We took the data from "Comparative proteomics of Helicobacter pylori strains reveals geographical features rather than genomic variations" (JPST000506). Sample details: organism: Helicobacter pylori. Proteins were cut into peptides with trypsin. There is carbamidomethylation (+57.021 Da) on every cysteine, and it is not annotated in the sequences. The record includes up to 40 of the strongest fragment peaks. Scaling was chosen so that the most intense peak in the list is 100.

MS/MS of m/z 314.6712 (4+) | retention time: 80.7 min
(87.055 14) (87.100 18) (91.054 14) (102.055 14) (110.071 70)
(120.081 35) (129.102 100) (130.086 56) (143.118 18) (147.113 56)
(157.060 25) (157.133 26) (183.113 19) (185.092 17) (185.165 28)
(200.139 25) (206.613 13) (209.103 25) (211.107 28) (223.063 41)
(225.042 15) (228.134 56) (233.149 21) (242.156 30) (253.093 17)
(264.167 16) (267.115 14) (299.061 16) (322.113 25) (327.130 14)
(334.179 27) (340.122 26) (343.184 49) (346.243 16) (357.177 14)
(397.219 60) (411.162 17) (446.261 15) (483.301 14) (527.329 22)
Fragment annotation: 147.113 y1 +K, 346.243 y3 +AK, 483.301 y4 +H, 242.156 y4^2, 343.184 y6^2 +SD, 228.134 b2 +LN, 357.177 b3 +E, 129.102 y1-18, 130.086 y1-17, 334.179 y6-18^2, 211.107 b2-17, 200.139 a2, 322.113 internal SDH-18, 340.122 internal SDH, 411.162 internal SDHA, 87.055 immonium N, 102.055 immonium E, 110.071 immonium H
Match: LNETLSDHAKK
Confidence: 0.99
Chemical formula: C53H90N16O19 | Precursor mass error: -0.9 ppm | Cleavages seen: 6 of 10 | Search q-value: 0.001 | Neutral mass: 1254.656 Da